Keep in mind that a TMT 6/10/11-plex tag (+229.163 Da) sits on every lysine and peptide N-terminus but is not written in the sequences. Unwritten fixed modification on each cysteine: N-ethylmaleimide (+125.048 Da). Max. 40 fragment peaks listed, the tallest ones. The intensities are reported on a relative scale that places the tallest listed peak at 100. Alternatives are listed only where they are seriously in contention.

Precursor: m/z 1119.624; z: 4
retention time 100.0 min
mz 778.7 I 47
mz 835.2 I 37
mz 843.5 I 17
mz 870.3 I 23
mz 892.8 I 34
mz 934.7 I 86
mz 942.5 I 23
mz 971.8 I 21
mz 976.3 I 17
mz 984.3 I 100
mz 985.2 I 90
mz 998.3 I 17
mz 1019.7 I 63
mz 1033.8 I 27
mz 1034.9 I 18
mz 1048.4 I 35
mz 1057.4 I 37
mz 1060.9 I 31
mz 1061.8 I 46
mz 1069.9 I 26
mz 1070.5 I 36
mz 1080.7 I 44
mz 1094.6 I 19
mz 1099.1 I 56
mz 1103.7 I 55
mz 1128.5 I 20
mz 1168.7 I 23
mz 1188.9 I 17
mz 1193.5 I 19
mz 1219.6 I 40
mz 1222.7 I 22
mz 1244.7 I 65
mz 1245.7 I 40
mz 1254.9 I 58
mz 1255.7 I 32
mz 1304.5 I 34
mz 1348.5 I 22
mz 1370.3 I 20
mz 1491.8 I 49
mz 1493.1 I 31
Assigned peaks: b14 2+ (984.3) | b13 2+ (934.7) | b15 2+ (1019.7) | y20 2+ (1254.9) | b10 2+ (778.7) | y19 2+ (1219.6) | b11 2+ (835.2) | y21 2+ (1304.5) | y18 2+ (1168.7) | b22 2+ (1348.5) | y9 (1193.5) | y14 2+ (976.3)
Top hit: QSKPVTTPEEIAQVATISANGDKDIGNIISDAM(ox)K as its M+1 isotope
Match confidence: 0.45
Other candidates: none found
Observed mass: 4474.467 Da (M+1 peak)

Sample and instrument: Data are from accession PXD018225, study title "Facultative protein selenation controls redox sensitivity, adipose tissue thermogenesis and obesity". The sample originates from Mus musculus. Protein cleavage by trypsin. For these measurements the instrument was LTQ Orbitrap Velos and fragmentation was done by CID. Fragment m/z values are accurate only to about 0.5.